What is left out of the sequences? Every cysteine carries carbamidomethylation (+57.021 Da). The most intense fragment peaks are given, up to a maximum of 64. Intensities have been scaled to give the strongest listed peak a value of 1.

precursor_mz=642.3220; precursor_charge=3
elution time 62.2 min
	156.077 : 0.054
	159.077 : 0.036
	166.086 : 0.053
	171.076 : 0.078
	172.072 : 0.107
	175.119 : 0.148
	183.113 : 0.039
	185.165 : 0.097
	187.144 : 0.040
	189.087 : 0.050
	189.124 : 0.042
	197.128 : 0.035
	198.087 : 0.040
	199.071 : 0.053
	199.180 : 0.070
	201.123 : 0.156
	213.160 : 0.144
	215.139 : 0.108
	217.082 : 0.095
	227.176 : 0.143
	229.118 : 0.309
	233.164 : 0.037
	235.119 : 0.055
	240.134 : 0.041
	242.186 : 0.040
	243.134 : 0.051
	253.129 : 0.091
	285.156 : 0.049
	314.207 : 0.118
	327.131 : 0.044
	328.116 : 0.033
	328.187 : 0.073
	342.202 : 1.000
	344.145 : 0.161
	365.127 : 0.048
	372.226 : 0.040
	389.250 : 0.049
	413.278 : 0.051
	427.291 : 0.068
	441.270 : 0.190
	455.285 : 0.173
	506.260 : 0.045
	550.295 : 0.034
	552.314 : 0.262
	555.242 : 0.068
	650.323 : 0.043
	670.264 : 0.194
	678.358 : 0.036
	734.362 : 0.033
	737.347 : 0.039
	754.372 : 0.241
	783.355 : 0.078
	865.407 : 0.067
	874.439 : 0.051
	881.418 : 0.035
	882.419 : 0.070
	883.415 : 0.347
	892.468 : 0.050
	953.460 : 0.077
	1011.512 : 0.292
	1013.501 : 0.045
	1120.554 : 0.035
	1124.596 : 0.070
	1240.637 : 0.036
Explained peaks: 175.119 [y1], 389.250 [y3], 552.314 [y4], 754.372 [y6], 883.415 [y7], 1011.512 [y8], 506.260 [y8++], 1124.596 [y9], 372.226 [y3-NH3], 737.347 [y6-NH3], 865.407 [y7-H2O], 198.087 [b2-H2O], 199.071 [b2-NH3], 327.131 [b3-H2O], 328.116 [b3-NH3], 555.242 [b5-H2O], 670.264 [b6-H2O], 783.355 [b7-H2O], 342.202 [int. DLL], 344.145 [int. LDD]
Sequences that fit:
1. QSELDDLLKESDYTIR, probability 99%
Monoisotopic mass: 1923.9426 Da | Explained intensity: 50% | Bond coverage: 7 of 15 | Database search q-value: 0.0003 | Source protein: Vacuolar protein sorting-associated protein 1 (MMYC01_209083, A0A175VUR8) | Protein positions: 661-676 | Taxon: Madurella mycetomatis | Observed mass: 1923.944 Da | Stretches of unproven order: Q1-L7, S11-D12, T14-I15

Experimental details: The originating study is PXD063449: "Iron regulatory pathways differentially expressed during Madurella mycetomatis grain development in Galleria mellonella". Organism(s): Madurella mycetomatis. Proteolytic enzyme: trypsin. For these measurements the instrument was Q Exactive and fragmentation was done by HCD.